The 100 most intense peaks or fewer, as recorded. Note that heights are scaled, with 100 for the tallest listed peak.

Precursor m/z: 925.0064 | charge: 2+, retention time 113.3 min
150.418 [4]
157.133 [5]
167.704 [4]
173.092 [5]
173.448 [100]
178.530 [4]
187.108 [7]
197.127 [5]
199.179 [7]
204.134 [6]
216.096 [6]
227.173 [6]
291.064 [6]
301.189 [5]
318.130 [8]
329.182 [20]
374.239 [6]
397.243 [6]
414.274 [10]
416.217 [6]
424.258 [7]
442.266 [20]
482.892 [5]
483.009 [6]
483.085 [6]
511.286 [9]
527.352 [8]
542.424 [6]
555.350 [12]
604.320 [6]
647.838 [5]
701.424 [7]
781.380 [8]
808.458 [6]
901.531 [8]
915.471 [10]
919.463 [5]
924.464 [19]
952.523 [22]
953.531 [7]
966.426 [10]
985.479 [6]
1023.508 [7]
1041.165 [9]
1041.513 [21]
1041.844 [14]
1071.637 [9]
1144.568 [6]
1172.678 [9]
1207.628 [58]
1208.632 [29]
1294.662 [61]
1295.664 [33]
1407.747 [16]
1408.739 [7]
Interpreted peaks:
y_2-NH3: 187.108
a_2: 199.179
y_2: 204.134
internal-SGA: 216.096
b_2: 227.173
internal-LSGA: 329.182
a_5: 414.274
b_5-H2O: 424.258
b_5: 442.266
a_6: 527.352
b_6: 555.350
y_12^2+: 604.320
y_13^2+: 647.838
y_8: 808.458
y_12: 1207.628
y_12 iso1: 1208.632
y_13: 1294.662
y_13 iso1: 1295.664
y_14: 1407.747
y_14 iso1: 1408.739
Peptide matches:
1) LLSGAISPSSQFSSGLLGK: strong, 90%
PTMs: none
Elemental formula: C82H137N21O27
Error: -0.6 ppm
Matched intensity: 47%
Protein match: Glucan-binding protein (ABID13_004931, A0ABV2G4R7)
Taxon: Enterocloster citroniae
Observed mass: 1847.998 Da

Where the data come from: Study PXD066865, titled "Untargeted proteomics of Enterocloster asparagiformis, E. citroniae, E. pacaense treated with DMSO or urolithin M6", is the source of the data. Recorded for this sample: material: cell lysate; treatment: vehicle (DMSO); time: 4 h. The enzyme used for digestion was trypsin. MS instrument: Orbitrap Fusion.